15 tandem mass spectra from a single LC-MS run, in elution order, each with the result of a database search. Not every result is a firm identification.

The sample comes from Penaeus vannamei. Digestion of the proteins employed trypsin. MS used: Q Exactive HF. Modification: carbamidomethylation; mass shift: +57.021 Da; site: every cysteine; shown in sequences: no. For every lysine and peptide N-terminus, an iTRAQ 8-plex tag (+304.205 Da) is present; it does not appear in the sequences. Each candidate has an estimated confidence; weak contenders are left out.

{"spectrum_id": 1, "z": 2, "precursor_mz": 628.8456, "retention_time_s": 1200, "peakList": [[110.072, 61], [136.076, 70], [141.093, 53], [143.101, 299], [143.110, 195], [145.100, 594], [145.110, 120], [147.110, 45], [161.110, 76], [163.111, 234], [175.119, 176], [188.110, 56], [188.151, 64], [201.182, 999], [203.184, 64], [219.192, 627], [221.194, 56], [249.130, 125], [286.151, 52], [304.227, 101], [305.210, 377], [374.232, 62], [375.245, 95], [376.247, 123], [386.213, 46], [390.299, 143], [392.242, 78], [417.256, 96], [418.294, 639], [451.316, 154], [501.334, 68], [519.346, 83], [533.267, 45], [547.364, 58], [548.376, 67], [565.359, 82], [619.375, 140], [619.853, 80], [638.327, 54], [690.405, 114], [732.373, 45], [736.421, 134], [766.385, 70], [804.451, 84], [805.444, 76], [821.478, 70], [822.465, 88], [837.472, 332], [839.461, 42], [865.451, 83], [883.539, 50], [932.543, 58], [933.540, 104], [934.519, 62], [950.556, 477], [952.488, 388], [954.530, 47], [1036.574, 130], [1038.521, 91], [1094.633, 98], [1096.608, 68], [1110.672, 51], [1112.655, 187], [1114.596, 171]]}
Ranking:
1) SVQATYQR	probable, 90%
Intensity explained: 10%
Backbone bonds with an ion: 6 of 7
Precursor neutral mass: 1255.677 Da
Matched peaks:
136.076 → imm Y
175.119 → y1
286.151 → y2-NH3
392.242 → b1
619.375 → b3
619.853 → prec-H2O 2+
638.327 → y5
690.405 → b4
766.385 → y6
865.451 → y7
954.530 → b6

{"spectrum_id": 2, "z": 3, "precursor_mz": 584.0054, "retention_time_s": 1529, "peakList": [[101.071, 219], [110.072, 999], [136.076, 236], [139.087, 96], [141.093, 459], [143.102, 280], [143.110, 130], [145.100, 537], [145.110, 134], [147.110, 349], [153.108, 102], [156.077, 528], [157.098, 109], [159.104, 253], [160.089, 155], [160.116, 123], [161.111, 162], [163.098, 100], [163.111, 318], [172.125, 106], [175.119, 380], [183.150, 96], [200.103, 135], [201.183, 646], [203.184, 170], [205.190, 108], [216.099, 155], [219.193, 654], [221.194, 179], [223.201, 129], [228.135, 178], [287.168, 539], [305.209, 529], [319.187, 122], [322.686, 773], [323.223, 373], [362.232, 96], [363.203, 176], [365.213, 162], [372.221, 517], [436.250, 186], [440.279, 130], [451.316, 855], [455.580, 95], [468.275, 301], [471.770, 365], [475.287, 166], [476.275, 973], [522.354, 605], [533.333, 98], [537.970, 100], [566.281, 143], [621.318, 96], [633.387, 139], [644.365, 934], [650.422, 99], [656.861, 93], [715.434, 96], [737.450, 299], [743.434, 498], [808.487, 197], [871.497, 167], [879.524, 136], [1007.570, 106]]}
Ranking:
1) GNPAVQAASQAK	confident, 99%
Intensity explained: 29%
Backbone bonds with an ion: 10 of 11
Taxon: Penaeus vannamei
Precursor neutral mass: 1748.994 Da
Matched peaks:
101.071 → imm Q
362.232 → b1
451.316 → y1
476.275 → b2
522.354 → y2
633.387 → y3-NH3
644.365 → b4
650.422 → y3
715.434 → a5
737.450 → y4
743.434 → b5
808.487 → y5
871.497 → b6
879.524 → y6
1007.570 → y7

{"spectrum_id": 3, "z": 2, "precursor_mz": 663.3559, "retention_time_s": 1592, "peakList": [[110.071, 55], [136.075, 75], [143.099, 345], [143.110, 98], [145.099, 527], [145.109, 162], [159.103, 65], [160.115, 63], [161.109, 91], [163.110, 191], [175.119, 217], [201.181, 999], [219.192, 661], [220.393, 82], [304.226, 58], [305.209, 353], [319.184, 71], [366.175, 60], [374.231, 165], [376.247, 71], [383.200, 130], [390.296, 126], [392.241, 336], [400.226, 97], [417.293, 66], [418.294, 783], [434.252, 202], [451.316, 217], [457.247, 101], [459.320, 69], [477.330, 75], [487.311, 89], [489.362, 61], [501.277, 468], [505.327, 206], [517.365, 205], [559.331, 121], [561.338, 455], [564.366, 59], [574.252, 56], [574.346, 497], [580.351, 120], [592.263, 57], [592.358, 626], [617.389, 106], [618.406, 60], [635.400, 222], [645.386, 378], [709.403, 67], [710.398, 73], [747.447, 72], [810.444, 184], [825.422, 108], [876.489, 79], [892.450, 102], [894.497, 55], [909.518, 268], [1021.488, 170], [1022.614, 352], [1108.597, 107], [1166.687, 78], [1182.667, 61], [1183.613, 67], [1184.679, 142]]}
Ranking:
1) EYLDTPQR	probable, 90%
Intensity explained: 15%
Backbone bonds with an ion: 5 of 7
Taxon: Penaeus vannamei
Precursor neutral mass: 1324.697 Da
Matched peaks:
136.075 → imm Y
175.119 → y1
305.209 → intact tag
383.200 → y3-NH3
400.226 → y3
434.252 → b1
501.277 → y4
710.398 → b3
825.422 → b4
892.450 → y7

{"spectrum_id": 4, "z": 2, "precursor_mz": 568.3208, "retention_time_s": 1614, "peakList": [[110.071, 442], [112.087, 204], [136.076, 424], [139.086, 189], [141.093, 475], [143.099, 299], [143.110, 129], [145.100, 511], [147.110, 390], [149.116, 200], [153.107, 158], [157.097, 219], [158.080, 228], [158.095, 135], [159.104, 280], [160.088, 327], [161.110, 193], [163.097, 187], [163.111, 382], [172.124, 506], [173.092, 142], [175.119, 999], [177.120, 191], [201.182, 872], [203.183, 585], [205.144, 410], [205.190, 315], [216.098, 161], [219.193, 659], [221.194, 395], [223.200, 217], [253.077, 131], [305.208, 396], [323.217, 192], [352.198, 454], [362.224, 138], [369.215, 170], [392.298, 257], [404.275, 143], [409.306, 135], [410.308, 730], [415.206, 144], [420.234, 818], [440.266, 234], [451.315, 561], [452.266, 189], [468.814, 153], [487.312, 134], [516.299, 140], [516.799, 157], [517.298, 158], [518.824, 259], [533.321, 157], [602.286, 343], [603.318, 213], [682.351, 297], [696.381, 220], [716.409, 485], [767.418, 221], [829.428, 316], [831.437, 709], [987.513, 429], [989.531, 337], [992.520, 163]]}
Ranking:
1) DIYAPPR	probable, 95%
Intensity explained: 25%
Backbone bonds with an ion: 5 of 6
Taxon: Penaeus vannamei
Precursor neutral mass: 1134.627 Da
Matched peaks:
112.087 → imm R-NH3
136.076 → imm Y
158.095 → y1-NH3
175.119 → y1
305.208 → intact tag
352.198 → y3-NH3
369.215 → y3
420.234 → b1
440.266 → y4
533.321 → b2
603.318 → y5
696.381 → b3
716.409 → y6
767.418 → b4

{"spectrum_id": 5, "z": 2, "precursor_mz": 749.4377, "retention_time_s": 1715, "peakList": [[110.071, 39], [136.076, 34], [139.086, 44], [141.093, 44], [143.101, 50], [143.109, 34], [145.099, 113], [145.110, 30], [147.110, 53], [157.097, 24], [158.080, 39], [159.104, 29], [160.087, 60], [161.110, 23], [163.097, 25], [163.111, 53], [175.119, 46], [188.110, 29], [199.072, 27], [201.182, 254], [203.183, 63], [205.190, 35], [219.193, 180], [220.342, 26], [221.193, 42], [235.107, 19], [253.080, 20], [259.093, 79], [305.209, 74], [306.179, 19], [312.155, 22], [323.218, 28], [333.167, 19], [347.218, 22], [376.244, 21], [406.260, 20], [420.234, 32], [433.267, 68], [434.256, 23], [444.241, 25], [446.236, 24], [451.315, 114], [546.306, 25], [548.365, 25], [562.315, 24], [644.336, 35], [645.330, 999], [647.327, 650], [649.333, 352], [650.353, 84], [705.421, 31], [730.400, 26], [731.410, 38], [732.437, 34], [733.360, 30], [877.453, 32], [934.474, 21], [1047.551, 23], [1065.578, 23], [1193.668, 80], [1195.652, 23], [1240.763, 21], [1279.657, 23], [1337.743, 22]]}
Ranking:
1) QESVEGLK	probable, 90%
Intensity explained: 16%
Backbone bonds with an ion: 6 of 7
Precursor neutral mass: 1496.861 Da
Matched peaks:
305.209 → intact tag
433.267 → b1
451.315 → y1
562.315 → b2
649.333 → b3
730.400 → b4-H2O
732.437 → y4-H2O
877.453 → b5
934.474 → b6
1047.551 → b7

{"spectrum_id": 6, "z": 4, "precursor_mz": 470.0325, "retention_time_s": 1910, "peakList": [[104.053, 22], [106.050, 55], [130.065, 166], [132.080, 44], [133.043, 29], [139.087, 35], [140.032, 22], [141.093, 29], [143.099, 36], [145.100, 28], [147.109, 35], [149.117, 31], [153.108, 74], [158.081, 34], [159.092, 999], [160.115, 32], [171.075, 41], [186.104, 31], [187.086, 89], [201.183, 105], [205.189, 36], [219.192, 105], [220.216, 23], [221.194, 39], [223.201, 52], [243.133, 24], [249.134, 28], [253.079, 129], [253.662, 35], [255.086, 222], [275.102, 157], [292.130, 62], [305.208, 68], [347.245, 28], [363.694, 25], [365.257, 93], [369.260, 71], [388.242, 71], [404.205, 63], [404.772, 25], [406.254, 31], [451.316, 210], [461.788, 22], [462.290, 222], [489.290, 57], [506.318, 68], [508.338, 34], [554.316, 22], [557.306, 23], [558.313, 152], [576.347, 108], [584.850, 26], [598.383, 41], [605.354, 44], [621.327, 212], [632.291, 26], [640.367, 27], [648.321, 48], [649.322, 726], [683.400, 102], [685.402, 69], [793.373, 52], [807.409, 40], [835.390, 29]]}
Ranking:
1) KADIDQFK	probable, 90%
Intensity explained: 12%
Backbone bonds with an ion: 6 of 7
Taxon: Penaeus vannamei
Precursor neutral mass: 1876.101 Da
Matched peaks:
369.260 → b1 2+
404.772 → b2 2+
451.316 → y1
462.290 → b3 2+
576.347 → b5 2+
598.383 → y2
640.367 → b6 2+

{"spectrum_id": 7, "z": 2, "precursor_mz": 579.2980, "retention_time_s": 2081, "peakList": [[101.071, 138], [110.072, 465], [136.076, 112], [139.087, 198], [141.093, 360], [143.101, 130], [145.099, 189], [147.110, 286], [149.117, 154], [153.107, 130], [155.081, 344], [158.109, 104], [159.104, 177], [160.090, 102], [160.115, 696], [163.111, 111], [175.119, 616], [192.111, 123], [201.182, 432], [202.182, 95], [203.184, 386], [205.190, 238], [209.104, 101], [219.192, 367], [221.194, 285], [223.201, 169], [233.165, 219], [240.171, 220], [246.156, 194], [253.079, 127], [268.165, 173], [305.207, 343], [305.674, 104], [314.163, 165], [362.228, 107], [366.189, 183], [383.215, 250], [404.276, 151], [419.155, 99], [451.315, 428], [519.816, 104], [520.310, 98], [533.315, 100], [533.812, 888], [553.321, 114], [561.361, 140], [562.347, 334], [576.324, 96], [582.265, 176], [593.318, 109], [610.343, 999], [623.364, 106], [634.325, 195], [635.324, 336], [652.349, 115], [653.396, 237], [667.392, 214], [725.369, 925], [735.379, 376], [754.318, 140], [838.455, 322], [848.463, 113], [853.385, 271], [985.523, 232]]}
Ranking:
1) VGDEFMR	likely, 80%
Precursor neutral mass: 1156.581 Da
Matched peaks:
175.119 → y1
404.276 → b1
576.324 → b3
582.265 → y4
754.318 → y6

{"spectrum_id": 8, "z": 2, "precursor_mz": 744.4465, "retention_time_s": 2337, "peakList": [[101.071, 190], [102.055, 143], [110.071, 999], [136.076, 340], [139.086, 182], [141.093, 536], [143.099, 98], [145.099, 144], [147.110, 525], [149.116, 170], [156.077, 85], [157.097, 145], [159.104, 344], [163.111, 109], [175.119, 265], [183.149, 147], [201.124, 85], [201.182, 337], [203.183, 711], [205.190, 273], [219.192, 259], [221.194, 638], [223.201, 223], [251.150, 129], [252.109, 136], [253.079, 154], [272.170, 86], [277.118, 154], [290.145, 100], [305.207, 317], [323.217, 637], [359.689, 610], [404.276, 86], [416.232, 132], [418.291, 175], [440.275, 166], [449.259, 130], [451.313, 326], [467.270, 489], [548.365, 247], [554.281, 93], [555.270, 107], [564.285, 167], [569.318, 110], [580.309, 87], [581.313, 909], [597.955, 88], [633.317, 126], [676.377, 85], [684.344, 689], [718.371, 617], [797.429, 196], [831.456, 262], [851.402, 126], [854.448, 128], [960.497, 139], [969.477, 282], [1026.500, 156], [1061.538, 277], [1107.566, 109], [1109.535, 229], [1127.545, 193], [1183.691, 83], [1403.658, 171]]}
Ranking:
1) LEEVYVK	possible, 45%
Precursor neutral mass: 1486.878 Da
Matched peaks:
102.055 → imm E
136.076 → imm Y
418.291 → b1
451.313 → y1
676.377 → b3

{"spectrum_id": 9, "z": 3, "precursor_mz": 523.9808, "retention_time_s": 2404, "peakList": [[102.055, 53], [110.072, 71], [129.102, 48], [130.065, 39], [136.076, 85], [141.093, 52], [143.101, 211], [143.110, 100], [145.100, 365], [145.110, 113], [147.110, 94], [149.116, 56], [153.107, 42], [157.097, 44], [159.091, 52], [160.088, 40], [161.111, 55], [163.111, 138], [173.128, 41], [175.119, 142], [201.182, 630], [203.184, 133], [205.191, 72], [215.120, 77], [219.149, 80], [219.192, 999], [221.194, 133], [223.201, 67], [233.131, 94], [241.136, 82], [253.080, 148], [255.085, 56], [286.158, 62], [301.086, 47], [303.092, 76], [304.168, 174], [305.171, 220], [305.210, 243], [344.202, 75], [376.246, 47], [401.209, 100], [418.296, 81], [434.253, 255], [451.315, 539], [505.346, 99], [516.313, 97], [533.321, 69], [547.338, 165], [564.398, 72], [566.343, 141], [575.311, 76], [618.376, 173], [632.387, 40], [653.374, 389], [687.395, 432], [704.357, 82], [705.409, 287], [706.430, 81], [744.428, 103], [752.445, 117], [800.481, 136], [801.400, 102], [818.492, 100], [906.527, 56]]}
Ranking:
1) EIASIVSDK	confident, 99%
Intensity explained: 33%
Backbone bonds with an ion: 8 of 8
Taxon: Penaeus vannamei
Precursor neutral mass: 1568.921 Da
Matched peaks:
102.055 → imm E
305.210 → intact tag
434.253 → b1
451.315 → y1
547.338 → b2
566.343 → y2
618.376 → b3
653.374 → y3
687.395 → b4-H2O
705.409 → b4
752.445 → y4
800.481 → b5-H2O
818.492 → b5

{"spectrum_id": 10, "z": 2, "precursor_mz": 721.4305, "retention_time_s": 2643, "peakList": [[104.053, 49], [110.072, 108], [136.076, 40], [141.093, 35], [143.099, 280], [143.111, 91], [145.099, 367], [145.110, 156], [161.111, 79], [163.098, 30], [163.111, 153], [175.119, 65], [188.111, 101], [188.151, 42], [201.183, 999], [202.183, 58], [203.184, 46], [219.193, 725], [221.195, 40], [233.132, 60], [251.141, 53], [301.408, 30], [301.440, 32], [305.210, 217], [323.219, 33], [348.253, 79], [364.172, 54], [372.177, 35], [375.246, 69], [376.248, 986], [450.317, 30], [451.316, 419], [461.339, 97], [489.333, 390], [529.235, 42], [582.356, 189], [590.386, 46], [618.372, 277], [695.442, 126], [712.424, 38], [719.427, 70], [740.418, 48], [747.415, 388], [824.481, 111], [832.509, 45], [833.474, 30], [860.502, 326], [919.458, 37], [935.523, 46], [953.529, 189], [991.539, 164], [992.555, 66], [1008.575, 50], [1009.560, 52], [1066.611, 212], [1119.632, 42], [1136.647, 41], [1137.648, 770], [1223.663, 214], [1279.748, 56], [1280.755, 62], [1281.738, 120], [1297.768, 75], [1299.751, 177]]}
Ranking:
1) AIEELMK	likely, 65%
2) ALEELMK	unlikely, 35%
Precursor neutral mass: 1440.846 Da
Matched peaks (top candidate):
104.053 → imm M
305.210 → intact tag
348.253 → a1
372.177 → IEE internal
376.248 → b1
451.316 → y1
461.339 → a2
489.333 → b2
582.356 → y2
618.372 → b3
695.442 → y3
712.424 → prec-H2O 2+
747.415 → b4
824.481 → y4
832.509 → a5
860.502 → b5
935.523 → y5-H2O
953.529 → y5
991.539 → b6
1066.611 → y6

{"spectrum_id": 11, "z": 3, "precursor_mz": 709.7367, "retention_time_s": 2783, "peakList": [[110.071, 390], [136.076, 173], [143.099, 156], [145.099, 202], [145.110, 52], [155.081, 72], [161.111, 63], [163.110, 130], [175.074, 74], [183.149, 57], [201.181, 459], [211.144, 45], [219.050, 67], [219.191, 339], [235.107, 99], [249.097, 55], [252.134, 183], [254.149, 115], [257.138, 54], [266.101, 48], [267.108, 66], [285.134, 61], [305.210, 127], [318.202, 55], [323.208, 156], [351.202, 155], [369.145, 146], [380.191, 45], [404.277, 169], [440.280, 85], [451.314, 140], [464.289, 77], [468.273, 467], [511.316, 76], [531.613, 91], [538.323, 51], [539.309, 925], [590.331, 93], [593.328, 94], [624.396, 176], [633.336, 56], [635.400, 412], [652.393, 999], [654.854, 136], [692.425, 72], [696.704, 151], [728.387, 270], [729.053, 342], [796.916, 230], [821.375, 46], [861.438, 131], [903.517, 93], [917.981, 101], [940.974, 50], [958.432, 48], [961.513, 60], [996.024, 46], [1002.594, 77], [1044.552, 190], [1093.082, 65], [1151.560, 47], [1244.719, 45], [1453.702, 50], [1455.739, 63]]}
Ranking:
1) VPESPFYPLTGPSK	probable, 90%
Intensity explained: 12%
Backbone bonds with an ion: 5 of 13
Taxon: Penaeus vannamei
Precursor neutral mass: 2126.188 Da
Matched peaks:
136.076 → imm Y
305.210 → intact tag
318.202 → y3 2+
404.277 → b1
451.314 → y1
635.400 → y3
692.425 → y4
961.513 → b6

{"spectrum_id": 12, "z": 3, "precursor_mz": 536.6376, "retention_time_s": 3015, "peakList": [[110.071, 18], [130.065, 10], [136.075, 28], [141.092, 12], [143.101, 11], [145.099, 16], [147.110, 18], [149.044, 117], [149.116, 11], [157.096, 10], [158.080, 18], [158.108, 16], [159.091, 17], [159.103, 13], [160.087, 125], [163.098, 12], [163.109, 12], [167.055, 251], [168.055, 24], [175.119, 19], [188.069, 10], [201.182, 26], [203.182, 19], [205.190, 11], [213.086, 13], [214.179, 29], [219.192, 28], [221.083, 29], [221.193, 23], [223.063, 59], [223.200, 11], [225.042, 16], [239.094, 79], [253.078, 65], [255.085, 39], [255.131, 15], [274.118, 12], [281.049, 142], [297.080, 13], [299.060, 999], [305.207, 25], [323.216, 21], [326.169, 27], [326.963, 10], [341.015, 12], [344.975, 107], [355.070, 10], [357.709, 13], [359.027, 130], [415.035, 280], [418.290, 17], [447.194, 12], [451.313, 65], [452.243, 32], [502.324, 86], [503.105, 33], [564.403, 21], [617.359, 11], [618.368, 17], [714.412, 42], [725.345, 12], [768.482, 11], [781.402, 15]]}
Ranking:
1) M(ox)ISELPDLLTR	probable, 90%
Intensity explained: 4%
Backbone bonds with an ion: 5 of 10
Taxon: Penaeus vannamei
Precursor neutral mass: 1606.891 Da
Matched peaks:
175.119 → y1
357.709 → y6 2+
452.243 → b1
617.359 → y5
714.412 → y6
781.402 → b4

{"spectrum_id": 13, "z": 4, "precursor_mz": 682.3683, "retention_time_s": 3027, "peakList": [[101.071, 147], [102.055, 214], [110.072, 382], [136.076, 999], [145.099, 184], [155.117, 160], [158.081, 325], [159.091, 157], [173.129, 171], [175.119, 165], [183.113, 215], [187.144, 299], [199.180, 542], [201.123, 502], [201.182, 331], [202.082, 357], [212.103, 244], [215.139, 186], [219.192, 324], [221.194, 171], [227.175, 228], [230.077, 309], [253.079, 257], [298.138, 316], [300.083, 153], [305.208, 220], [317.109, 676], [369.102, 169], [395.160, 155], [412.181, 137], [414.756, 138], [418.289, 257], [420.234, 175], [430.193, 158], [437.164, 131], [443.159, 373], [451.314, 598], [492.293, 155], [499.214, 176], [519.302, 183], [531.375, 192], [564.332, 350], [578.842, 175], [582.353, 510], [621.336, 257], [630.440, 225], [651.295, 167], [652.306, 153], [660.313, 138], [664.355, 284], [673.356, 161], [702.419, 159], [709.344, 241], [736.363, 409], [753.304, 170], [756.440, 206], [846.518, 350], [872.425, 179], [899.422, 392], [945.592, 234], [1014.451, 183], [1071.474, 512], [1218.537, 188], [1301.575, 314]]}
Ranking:
1) SMEGYETLYKDVDVVTIR	probable, 90%
Intensity explained: 13%
Backbone bonds with an ion: 5 of 17
Precursor neutral mass: 2725.444 Da
Matched peaks:
102.055 → imm E
136.076 → imm Y
175.119 → y1
702.419 → y6
709.344 → b4
756.440 → y10 2+
872.425 → b5

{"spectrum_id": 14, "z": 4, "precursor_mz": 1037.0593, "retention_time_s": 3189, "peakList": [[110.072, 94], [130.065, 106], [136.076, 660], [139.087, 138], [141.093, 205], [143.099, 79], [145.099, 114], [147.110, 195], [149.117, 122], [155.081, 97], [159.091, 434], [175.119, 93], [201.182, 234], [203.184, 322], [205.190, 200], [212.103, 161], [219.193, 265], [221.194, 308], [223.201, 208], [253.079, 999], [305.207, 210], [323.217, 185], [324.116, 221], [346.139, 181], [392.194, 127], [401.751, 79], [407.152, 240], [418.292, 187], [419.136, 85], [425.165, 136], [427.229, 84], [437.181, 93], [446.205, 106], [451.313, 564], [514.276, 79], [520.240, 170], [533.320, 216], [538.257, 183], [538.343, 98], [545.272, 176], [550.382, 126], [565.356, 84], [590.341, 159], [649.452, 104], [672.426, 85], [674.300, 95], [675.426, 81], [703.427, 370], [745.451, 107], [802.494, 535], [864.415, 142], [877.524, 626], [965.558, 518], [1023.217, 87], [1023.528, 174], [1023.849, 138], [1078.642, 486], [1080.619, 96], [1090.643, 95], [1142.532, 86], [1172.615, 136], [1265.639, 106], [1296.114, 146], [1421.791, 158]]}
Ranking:
1) IDGIVYLPGGPTQWGQNEQEEADKFDVVK	probable, 90%
Intensity explained: 38%
Backbone bonds with an ion: 13 of 28
Taxon: Penaeus vannamei
Precursor neutral mass: 4144.208 Da
Matched peaks:
136.076 → imm Y
159.091 → imm W
212.103 → PGG internal
418.292 → b1
451.313 → y1
533.320 → b2
538.257 → PGGPTQ internal
550.382 → y2
590.341 → b3
649.452 → y3
672.426 → y6 2+
703.427 → b4
802.494 → b5
965.558 → b6
1078.642 → b7
1172.615 → y15 2+
1265.639 → y16 2+

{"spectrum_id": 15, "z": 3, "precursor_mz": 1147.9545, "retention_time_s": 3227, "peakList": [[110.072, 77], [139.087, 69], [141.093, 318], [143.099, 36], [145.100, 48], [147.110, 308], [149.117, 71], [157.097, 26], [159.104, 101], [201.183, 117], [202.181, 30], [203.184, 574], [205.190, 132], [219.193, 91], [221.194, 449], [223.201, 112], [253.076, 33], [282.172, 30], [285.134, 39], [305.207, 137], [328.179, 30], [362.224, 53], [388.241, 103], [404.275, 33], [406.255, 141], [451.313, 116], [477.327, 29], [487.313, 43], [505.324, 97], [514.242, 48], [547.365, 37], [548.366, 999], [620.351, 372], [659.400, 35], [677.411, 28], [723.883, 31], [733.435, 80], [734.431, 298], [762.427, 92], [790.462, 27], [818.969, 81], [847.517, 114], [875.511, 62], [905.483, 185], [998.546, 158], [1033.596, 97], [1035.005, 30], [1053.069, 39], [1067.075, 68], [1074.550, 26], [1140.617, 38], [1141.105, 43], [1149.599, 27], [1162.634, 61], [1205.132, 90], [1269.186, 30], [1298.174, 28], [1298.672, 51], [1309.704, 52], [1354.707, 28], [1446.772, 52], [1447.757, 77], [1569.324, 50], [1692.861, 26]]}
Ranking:
1) TVDLGDKGEIIMDHFEWLGEPK	confident, 99%
Intensity explained: 54%
Backbone bonds with an ion: 18 of 21
Taxon: Penaeus vannamei
Precursor neutral mass: 3440.842 Da
Matched peaks:
110.072 → imm H
285.134 → HF internal
406.255 → b1
451.313 → y1
477.327 → a2
487.313 → b2-H2O
505.324 → b2
548.366 → y2
620.351 → b3
659.400 → y3-H2O
677.411 → y3
723.883 → y9 2+
733.435 → b4
734.431 → y4
762.427 → b9 2+
790.462 → b5
818.969 → b10 2+
847.517 → y5
875.511 → b11 2+
905.483 → b6
998.546 → b13 2+
1033.596 → y6
1067.075 → b14 2+
1140.617 → b15 2+
1162.634 → y7
1205.132 → b16 2+
1269.186 → y16 2+
1298.174 → b17 2+
1298.672 → b17 2+ 13C
1309.704 → y8
1354.707 → b18 2+
1446.772 → y9
1447.757 → b20 2+